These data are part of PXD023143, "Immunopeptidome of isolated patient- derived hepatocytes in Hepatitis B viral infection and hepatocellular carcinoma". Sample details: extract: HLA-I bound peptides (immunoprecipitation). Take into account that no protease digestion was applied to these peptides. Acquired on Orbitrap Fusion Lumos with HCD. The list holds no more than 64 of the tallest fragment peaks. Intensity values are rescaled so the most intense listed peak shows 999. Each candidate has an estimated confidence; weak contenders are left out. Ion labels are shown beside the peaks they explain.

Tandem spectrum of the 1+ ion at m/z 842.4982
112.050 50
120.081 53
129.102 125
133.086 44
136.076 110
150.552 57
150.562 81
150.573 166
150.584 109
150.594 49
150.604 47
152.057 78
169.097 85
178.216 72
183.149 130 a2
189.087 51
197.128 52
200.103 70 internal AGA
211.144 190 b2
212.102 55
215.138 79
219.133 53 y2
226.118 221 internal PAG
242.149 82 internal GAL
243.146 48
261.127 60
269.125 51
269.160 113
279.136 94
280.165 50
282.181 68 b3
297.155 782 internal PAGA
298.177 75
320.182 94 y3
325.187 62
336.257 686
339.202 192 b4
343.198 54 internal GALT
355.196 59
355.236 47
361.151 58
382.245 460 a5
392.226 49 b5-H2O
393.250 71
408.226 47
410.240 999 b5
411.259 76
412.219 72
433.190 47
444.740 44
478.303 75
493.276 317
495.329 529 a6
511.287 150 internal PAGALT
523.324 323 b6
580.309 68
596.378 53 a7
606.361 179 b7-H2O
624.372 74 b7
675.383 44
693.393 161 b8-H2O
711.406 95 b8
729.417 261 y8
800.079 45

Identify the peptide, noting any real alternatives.
#1 LPAGALTSI	high

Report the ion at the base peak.
m/z 410.240 = b5; the first 5 residues (LPAGA), charge 1+.

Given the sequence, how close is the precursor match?
That is an error of 0.0 ppm, since the calculated m/z is 842.4982.